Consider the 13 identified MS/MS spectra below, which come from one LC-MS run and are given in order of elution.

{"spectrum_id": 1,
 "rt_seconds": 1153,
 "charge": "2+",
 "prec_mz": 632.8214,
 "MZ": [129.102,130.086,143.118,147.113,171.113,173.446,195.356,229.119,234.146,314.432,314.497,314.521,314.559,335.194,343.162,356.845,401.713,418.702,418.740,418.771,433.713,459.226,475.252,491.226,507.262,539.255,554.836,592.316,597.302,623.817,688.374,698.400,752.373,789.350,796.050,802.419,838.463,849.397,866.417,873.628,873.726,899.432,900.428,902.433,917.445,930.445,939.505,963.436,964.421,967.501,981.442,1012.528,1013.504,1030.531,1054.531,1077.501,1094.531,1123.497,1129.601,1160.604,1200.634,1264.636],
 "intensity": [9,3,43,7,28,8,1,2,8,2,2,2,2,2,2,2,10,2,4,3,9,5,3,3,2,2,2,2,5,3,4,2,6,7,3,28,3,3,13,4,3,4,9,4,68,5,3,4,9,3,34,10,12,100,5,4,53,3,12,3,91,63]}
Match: AVIDNGRGM(ox)TSK - 0.99
Mods: oxidation on M9; Explained intensity: 74%; Backbone bonds with an ion: 9 of 11
What each peak is: 129.102 y1-H2O, 130.086 y1-NH3, 143.118 a2, 147.113 y1, 171.113 b2, 234.146 y2, 335.194 y3, 343.162 int IDN, 401.713 y8-CH4SO^2, 433.713 y8^2, 459.226 y9-CH4SO^2, 475.252 y5-CH4SO, 491.226 y9^2, 539.255 y5, 597.302 y11^2, 623.817 prec-H2O^2, 688.374 y7-CH4SO, 752.373 y7, 802.419 y8-CH4SO, 849.397 y8-NH3, 866.417 y8, 917.445 y9-CH4SO, 930.445 b9, 963.436 y9-H2O, 964.421 y9-NH3, 967.501 b10-CH4SO, 981.442 y9, 1030.531 y10-CH4SO, 1054.531 b11-CH4SO, 1077.501 y10-NH3, 1094.531 y10, 1129.601 y11-CH4SO, 1264.636 prec

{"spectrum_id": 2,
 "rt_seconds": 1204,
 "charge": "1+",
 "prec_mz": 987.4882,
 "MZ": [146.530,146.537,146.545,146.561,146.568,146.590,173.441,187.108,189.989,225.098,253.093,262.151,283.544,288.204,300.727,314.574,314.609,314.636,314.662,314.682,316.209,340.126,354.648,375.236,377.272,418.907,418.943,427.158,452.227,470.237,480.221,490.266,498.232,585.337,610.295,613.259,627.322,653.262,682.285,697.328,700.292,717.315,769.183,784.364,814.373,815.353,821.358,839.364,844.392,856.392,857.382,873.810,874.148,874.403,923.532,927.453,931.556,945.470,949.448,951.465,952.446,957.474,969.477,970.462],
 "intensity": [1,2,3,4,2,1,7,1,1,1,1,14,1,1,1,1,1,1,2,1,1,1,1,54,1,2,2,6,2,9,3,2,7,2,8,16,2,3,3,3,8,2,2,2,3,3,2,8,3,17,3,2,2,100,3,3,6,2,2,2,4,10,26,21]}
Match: SVSSHDSRL - 0.99
Mods: none; Explained intensity: 48%; Backbone bonds with an ion: 6 of 8
What each peak is: 187.108 b2, 225.098 int SH, 253.093 int HD, 288.204 y2, 340.126 int SHD, 375.236 y3, 427.158 int SSHD, 470.237 a5, 480.221 b5-H2O, 490.266 y4, 498.232 b5, 610.295 y5-NH3, 613.259 b6, 627.322 y5, 682.285 b7-H2O, 697.328 y6-NH3, 700.292 b7, 784.364 y7-NH3, 839.364 b8-NH3, 856.392 b8, 969.477 prec-H2O, 970.462 prec-NH3

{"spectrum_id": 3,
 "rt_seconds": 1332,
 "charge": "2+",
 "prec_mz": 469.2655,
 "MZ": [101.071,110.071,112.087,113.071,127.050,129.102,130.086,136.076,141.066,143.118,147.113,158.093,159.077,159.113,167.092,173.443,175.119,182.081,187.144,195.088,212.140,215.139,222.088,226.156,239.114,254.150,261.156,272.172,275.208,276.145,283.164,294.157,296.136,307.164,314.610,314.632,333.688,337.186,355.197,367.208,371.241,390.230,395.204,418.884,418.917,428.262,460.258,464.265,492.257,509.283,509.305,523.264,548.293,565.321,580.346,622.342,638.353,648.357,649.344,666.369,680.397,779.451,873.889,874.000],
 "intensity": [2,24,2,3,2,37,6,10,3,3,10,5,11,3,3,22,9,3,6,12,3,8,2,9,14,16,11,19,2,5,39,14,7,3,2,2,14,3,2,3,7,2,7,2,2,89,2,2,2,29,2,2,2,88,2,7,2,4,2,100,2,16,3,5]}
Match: GTITHGVPR - 0.99
Mods: none; Explained intensity: 56%; Backbone bonds with an ion: 6 of 8
What each peak is: 110.071 Imm-H, 112.087 Imm-R-NH3, 141.066 b2-H2O, 158.093 y1-NH3, 159.077 b2, 167.092 int HG-CO, 175.119 y1, 187.144 int TI-CO, 195.088 int HG, 215.139 int TI, 239.114 int TH, 254.150 b3-H2O, 272.172 y2, 283.164 y5^2, 294.157 int HGV, 296.136 int THG, 355.197 b4-H2O, 371.241 y3, 390.230 y7^2, 395.204 int THGV, 428.262 y4, 460.258 prec-H2O^2, 492.257 b5-H2O, 548.293 y5-NH3, 565.321 y5, 649.344 y6-NH3, 779.451 y7

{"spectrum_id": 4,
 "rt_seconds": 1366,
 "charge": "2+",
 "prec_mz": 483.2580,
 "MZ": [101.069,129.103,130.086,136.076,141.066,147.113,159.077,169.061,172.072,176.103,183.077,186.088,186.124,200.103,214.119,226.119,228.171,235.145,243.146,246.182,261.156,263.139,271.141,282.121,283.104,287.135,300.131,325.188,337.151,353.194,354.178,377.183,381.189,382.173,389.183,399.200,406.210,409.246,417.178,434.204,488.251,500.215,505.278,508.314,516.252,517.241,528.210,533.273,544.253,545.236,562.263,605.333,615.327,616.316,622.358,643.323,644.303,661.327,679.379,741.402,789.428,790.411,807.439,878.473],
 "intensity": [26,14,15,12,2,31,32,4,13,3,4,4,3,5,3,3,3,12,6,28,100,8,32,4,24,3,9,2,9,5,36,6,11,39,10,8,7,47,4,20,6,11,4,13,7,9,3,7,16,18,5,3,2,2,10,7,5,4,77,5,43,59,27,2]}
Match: SAQGNVYVK - 0.99
Mods: none; Explained intensity: 47%; Backbone bonds with an ion: 8 of 8
What each peak is: 129.103 y1-H2O, 130.086 y1-NH3, 136.076 Imm-Y, 141.066 b2-H2O, 147.113 y1, 159.077 b2, 228.171 y2-H2O, 246.182 y2, 271.141 int GNV, 287.135 b3, 300.131 int QGN, 377.183 int NVY, 399.200 int QGNV, 409.246 y3, 434.204 int GNVY, 508.314 y4, 605.333 y5-NH3, 622.358 y5, 679.379 y6, 790.411 y7-NH3, 807.439 y7, 878.473 y8

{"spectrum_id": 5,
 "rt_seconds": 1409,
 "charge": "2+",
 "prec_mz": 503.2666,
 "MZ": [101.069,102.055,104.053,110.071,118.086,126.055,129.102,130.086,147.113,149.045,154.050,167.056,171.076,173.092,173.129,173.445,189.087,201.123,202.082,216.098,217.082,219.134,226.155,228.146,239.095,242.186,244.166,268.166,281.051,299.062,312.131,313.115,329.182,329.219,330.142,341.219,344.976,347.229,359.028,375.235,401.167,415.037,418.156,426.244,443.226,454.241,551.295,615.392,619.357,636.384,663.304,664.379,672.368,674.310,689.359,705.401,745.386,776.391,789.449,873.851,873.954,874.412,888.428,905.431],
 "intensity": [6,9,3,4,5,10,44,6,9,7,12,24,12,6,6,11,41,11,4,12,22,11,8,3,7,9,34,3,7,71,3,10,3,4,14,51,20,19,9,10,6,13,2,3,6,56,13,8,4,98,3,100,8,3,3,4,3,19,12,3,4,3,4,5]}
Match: SENSQIKTV - 0.99
Mods: none; Explained intensity: 16%; Backbone bonds with an ion: 5 of 8
What each peak is: 102.055 Imm-E, 118.086 y1, 189.087 a2, 201.123 y2-H2O, 217.082 b2, 219.134 y2, 313.115 b3-H2O, 329.219 y3-H2O, 347.229 y3, 418.156 b4, 789.449 y7

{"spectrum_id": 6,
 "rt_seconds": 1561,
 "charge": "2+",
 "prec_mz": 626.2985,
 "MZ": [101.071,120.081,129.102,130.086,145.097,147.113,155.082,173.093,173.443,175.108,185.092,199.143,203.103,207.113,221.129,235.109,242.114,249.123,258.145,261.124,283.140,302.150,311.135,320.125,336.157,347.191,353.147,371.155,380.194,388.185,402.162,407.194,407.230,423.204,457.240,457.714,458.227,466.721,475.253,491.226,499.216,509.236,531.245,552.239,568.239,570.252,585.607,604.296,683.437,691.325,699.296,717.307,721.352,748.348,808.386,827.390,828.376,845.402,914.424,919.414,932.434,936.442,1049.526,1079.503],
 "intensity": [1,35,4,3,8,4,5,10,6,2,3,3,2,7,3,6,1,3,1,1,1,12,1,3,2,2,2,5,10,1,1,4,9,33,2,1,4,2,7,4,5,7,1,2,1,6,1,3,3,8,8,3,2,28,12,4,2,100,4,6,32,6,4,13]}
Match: ATFSPGSEQAEK - 0.99
Mods: none; Explained intensity: 79%; Backbone bonds with an ion: 9 of 11
What each peak is: 101.071 Imm-Q, 120.081 Imm-F, 129.102 y1-H2O, 130.086 y1-NH3, 145.097 a2, 147.113 y1, 155.082 b2-H2O, 173.093 b2, 185.092 int SP, 207.113 int FS-CO, 221.129 int TF-CO, 235.109 int FS, 242.114 int SPG, 249.123 int TF, 258.145 y2-H2O, 302.150 b3-H2O, 336.157 int TFS, 347.191 y3, 371.155 int PGSE, 402.162 int GSEQ, 407.194 b4, 423.204 y8^2, 457.240 y4-H2O, 457.714 y9-H2O^2, 458.227 y4-NH3, 466.721 y9^2, 475.253 y4, 499.216 int PGSEQ, 531.245 y10-H2O^2, 570.252 int PGSEQA, 604.296 y5, 691.325 y6, 748.348 y7, 827.390 y8-H2O, 828.376 y8-NH3, 845.402 y8, 914.424 y9-H2O, 932.434 y9, 1079.503 y10

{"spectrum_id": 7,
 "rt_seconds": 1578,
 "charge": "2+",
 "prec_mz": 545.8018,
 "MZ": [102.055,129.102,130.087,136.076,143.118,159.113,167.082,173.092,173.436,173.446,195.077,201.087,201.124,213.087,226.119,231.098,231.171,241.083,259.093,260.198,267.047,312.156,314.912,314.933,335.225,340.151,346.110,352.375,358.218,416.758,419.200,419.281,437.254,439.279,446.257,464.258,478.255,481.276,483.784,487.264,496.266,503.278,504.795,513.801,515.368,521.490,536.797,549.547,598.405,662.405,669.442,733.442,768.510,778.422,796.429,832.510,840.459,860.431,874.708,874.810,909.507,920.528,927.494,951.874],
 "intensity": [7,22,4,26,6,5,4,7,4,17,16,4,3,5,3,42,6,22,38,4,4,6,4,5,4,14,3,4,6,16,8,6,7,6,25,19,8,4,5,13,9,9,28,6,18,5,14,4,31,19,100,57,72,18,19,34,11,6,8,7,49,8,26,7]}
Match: EEVAM(ox)RKLV - 0.99
Mods: oxidation on M5; Explained intensity: 57%; Backbone bonds with an ion: 7 of 8
What each peak is: 102.055 a1, 231.098 a2, 231.171 y2, 241.083 b2-H2O, 259.093 b2, 340.151 b3-H2O, 416.758 y7^2, 478.255 b8-H2O^2, 481.276 y8^2, 487.264 b8^2, 503.278 int AM(ox)RK, 513.801 prec-CH4SO^2, 515.368 y4, 536.797 prec-H2O^2, 598.405 y5-CH4SO, 662.405 y5, 669.442 y6-CH4SO, 733.442 y6, 768.510 y7-CH4SO, 796.429 b7-CH4SO, 832.510 y7, 860.431 b7

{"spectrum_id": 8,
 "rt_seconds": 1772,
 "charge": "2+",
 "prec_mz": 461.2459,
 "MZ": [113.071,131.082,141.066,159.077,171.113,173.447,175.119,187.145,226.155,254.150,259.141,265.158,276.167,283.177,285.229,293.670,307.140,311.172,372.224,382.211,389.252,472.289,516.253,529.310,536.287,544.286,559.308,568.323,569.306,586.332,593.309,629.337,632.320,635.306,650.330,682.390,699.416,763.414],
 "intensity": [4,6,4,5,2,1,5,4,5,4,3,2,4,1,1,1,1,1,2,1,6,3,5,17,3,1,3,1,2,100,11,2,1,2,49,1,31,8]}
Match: GTLGGM(ox)LTR - 0.99
Mods: oxidation on M6; Explained intensity: 87%; Backbone bonds with an ion: 7 of 8
What each peak is: 131.082 a2, 141.066 b2-H2O, 159.077 b2, 175.119 y1, 254.150 b3-H2O, 259.141 y2-NH3, 276.167 y2, 311.172 b4-H2O, 372.224 y3-NH3, 382.211 y7^2, 389.252 y3, 472.289 y4-CH4SO, 529.310 y5-CH4SO, 536.287 y4, 586.332 y6-CH4SO, 593.309 y5, 632.320 y6-H2O, 650.330 y6, 699.416 y7-CH4SO, 763.414 y7

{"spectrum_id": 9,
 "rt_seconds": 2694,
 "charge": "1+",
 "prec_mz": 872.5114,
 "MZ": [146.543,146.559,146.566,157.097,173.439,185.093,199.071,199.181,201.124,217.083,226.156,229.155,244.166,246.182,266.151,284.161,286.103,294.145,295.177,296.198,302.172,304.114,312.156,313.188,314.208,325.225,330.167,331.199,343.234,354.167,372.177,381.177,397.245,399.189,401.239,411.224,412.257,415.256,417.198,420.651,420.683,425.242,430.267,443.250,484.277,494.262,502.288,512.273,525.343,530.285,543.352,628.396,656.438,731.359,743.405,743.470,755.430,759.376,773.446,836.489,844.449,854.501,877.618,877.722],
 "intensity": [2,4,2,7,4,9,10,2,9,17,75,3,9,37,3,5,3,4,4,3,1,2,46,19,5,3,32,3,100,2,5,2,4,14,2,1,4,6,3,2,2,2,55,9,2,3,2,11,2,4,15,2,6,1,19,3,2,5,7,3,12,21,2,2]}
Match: ESIISPKV - 0.99
Mods: none; Explained intensity: 70%; Backbone bonds with an ion: 7 of 7
What each peak is: 157.097 int SP-CO, 185.093 int SP, 201.124 int SI, 217.083 b2, 226.156 int PK, 246.182 y2, 295.177 int SPK-H2O, 296.198 int SII-H2O, 302.172 a3, 313.188 int SPK, 314.208 int SII, 325.225 y3-H2O, 330.167 b3, 343.234 y3, 401.239 int SIIS, 412.257 y4-H2O, 415.256 a4, 425.242 b4-H2O, 430.267 y4, 443.250 b4, 502.288 a5, 512.273 b5-H2O, 525.343 y5-H2O, 530.285 b5, 543.352 y5, 656.438 y6, 743.470 y7, 755.430 b7, 854.501 prec-H2O

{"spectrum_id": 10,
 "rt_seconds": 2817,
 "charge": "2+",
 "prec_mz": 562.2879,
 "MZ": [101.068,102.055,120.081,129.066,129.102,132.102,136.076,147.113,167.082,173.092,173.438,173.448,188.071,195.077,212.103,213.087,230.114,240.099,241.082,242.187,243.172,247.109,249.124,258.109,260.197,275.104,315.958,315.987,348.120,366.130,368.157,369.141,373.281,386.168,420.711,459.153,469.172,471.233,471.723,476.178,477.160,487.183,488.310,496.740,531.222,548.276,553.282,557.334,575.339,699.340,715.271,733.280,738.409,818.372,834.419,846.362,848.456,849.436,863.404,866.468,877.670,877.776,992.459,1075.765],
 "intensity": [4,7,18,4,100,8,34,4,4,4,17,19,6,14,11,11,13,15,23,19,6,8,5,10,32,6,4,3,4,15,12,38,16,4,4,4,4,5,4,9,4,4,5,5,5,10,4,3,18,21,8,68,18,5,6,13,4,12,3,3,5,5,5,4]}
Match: QEQYSDLKI - 0.99
Mods: none; Explained intensity: 55%; Backbone bonds with an ion: 7 of 8
What each peak is: 102.055 Imm-E, 132.102 y1, 136.076 Imm-Y, 230.114 a2, 240.099 b2-H2O, 241.082 b2-NH3, 242.187 y2-H2O, 243.172 y2-NH3, 258.109 b2, 260.197 y2, 348.120 int YSD-H2O, 366.130 int YSD, 368.157 b3-H2O, 369.141 b3-NH3, 373.281 y3, 386.168 b3, 488.310 y4, 496.740 b8^2, 531.222 b4-H2O, 553.282 prec-H2O^2, 557.334 y5-H2O, 575.339 y5, 733.280 b6-H2O, 738.409 y6, 846.362 b7-H2O, 848.456 y7-H2O, 849.436 y7-NH3, 866.468 y7, 992.459 b8

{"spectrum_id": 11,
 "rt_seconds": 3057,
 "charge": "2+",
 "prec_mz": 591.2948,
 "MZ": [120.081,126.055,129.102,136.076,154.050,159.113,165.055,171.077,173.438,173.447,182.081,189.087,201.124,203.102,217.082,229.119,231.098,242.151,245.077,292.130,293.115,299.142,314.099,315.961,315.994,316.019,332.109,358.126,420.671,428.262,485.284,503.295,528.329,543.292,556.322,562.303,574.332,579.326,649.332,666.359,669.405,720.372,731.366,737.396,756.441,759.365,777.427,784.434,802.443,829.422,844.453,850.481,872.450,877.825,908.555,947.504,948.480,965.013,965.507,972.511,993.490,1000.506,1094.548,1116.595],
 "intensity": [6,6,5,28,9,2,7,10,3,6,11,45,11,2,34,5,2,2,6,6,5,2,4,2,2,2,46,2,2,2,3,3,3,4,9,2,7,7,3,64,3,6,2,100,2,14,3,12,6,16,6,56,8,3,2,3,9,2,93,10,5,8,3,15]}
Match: SEDLASRLQY - 0.99
Mods: none; Explained intensity: 78%; Backbone bonds with an ion: 9 of 9
What each peak is: 136.076 Imm-Y, 182.081 y1, 189.087 a2, 201.124 int DL-CO, 217.082 b2, 229.119 int DL, 242.151 int LQ, 245.077 int ED, 292.130 y2-H2O, 293.115 y2-NH3, 314.099 b3-H2O, 332.109 b3, 428.262 int LASR, 485.284 int SRLQ, 562.303 y4-NH3, 579.326 y4, 649.332 y5-NH3, 666.359 y5, 720.372 y6-NH3, 731.366 a7, 737.396 y6, 759.365 b7, 844.453 a8, 850.481 y7, 872.450 b8, 947.504 y8-H2O, 948.480 y8-NH3, 965.507 y8, 972.511 a9, 1000.506 b9, 1094.548 y9

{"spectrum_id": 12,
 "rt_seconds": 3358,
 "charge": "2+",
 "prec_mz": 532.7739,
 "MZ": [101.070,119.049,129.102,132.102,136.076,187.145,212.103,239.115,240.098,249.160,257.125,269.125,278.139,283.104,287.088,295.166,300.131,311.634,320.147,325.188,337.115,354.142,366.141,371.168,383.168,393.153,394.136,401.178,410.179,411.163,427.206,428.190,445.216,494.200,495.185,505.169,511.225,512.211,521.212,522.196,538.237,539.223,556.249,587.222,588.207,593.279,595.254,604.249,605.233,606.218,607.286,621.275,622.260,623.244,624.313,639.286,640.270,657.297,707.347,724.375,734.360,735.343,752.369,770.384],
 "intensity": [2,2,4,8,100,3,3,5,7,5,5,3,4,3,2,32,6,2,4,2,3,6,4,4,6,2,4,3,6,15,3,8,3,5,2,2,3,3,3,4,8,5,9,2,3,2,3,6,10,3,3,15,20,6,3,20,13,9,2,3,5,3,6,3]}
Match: QQNGQTIYL - 0.99
Mods: none; Explained intensity: 61%; Backbone bonds with an ion: 7 of 8
What each peak is: 101.070 a1, 132.102 y1, 136.076 Imm-Y, 239.115 b2-H2O, 240.098 b2-NH3, 257.125 b2, 295.166 y2, 300.131 int QNG, 354.142 b3-NH3, 371.168 b3, 401.178 int NGQT, 410.179 b4-H2O, 411.163 b4-NH3, 428.190 b4, 538.237 b5-H2O, 539.223 b5-NH3, 556.249 b5, 639.286 b6-H2O, 640.270 b6-NH3, 657.297 b6, 752.369 b7-H2O, 770.384 b7

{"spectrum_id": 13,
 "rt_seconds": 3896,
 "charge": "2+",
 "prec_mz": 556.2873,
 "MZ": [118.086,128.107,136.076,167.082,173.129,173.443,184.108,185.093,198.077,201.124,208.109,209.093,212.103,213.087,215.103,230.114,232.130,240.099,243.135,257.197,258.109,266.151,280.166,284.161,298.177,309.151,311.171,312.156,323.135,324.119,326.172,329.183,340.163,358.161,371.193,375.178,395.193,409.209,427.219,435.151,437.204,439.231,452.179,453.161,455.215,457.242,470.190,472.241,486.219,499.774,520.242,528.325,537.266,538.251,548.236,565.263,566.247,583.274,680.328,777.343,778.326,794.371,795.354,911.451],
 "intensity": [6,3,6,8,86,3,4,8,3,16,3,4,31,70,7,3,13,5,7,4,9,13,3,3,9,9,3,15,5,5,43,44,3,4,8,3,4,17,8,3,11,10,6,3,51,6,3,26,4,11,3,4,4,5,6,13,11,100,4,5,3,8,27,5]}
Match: SIPDIEQPNV - 0.99
Mods: none; Explained intensity: 53%; Backbone bonds with an ion: 6 of 9
What each peak is: 118.086 y1, 173.129 a2, 201.124 b2, 215.103 y2-NH3, 232.130 y2, 280.166 b3-H2O, 298.177 b3, 311.171 y3-H2O, 312.156 y3-NH3, 326.172 int IPD, 329.183 y3, 340.163 int QPN, 358.161 int DIE, 371.193 int IEQ, 395.193 b4-H2O, 439.231 y4-H2O, 455.215 int PDIE, 457.242 y4, 486.219 int DIEQ, 583.274 int PDIEQ, 680.328 int PDIEQP, 911.451 y8

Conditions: The sample was obtained from Homo sapiens. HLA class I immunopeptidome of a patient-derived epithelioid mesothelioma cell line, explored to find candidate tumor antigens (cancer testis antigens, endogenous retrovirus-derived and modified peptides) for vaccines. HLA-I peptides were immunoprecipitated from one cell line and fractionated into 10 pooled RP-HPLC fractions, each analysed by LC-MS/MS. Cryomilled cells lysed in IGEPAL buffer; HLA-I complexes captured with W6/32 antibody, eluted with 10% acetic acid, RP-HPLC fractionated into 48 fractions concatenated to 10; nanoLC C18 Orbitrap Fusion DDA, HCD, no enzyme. Digestion: none; peptides measured without protease treatment. Which instrument? Orbitrap Fusion.